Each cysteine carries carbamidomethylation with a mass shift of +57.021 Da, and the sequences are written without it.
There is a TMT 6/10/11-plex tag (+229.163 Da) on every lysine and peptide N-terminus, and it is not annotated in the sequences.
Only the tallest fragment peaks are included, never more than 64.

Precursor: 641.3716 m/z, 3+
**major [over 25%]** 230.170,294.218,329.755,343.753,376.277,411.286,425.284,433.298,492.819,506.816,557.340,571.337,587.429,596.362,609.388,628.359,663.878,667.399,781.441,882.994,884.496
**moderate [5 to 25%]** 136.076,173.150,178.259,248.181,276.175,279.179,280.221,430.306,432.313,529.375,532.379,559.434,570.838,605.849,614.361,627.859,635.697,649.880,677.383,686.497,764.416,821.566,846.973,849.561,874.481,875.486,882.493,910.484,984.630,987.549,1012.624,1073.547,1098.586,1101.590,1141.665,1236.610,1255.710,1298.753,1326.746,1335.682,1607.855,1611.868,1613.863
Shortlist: {"KVYYENAYGK": "99%"}
Modified residues: only the fixed ones
Calculated monoisotopic mass: 1921.0918 Da
Precursor error: +0.6 ppm
What each peak is: Imm-Y 136.076 | whole tag 230.170 | b1++ 294.218 | b2++ 343.753 | y1 376.277 | b3++ 425.284 | y2 433.298 | b4++ 506.816 | a1 559.434 | b5++ 571.337 | b1 587.429 | y3 596.362 | b6++ 628.359 | precursor-NH3+++ 635.697 | b7++ 663.878 | y4 667.399 | b2 686.497 | y5-NH3 764.416 | y5 781.441 | a3 821.566 | b3 849.561 | y6 910.484 | a4 984.630 | b4 1012.624 | y7 1073.547 | b5 1141.665 | y8 1236.610 | b6 1255.710 | a7 1298.753 | b7 1326.746 | y9 1335.682

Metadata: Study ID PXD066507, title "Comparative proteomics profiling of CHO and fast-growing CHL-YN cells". Taxon: Cricetulus griseus. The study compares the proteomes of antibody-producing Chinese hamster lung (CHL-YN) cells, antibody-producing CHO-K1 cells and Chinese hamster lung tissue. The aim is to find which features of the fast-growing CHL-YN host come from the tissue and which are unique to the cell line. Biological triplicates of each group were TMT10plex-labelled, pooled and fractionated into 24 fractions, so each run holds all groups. The proteins had been digested by trypsin. Tandem mass spectra were obtained on Orbitrap Fusion Lumos by means of HCD fragmentation.